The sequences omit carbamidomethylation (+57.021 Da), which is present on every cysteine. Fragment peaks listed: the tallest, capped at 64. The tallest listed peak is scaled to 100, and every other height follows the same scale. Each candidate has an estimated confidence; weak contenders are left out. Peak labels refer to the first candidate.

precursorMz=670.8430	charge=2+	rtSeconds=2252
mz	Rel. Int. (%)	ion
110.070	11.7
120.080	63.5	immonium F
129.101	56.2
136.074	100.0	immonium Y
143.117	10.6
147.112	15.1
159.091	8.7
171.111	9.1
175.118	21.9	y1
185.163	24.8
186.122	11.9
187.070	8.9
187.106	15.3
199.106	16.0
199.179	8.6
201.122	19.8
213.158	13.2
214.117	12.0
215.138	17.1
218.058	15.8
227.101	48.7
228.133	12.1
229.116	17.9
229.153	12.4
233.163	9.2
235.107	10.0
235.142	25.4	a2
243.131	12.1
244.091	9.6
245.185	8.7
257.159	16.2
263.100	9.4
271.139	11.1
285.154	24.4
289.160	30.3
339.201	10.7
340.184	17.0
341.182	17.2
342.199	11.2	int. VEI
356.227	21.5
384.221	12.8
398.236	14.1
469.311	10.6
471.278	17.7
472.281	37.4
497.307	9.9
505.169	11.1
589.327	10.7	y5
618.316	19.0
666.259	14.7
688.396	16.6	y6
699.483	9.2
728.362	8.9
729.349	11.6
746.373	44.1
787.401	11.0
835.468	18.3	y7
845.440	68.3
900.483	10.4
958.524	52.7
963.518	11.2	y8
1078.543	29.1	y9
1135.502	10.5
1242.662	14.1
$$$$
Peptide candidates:
- VYDQFVEIATR (90%)
Mods: none
Formula: C61H93N15O19
Explained intensity: 24%
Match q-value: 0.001
Measured neutral mass: 1339.671 Da
Peptide ends: one end was not made by the enzyme

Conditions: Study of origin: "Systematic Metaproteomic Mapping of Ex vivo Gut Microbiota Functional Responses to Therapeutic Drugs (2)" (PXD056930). The digesting enzyme was trypsin. Acquired on Orbitrap Exploris 480 with HCD.